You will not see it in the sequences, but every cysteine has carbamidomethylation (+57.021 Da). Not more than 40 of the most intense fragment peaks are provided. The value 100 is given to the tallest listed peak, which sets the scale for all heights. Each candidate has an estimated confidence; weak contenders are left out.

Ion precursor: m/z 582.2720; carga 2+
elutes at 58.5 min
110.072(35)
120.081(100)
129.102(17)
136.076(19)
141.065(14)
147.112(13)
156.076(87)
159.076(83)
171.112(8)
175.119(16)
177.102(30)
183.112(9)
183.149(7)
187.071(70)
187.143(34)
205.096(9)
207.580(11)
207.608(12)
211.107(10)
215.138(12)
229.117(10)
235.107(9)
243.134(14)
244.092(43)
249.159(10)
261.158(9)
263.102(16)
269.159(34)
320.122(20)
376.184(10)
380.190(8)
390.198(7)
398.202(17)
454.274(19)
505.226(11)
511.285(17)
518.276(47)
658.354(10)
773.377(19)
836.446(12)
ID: DAGFDFIELH (very strong, 99%)
Mods: none
Precursor mass error: -0.0 ppm
Share of listed intensity explained: 71%
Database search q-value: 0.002
Precursor neutral mass: 1162.529 Da
Annotation:
y1 +H	156.076
y2 +L	269.159
y3 +E	398.202
y4 +I	511.285
y5 +F	658.354
y6 +D	773.377
b2 +DA	187.071
b3 +G	244.092
y3-18	380.190
a2	159.076
int(GF-28)	177.102
int(GF)	205.096
int(IE-28)	215.138
int(FD-28)	235.107
int(IE)	243.134
int(FI)	261.158
int(FD)	263.102
int(GFD)	320.122
int(DFI)	376.184
int(FIE)	390.198
int(DFIE)	505.226
imm H	110.072
imm F	120.081

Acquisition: Digest: trypsin. MS instrument: Q Exactive | fragmentation: HCD.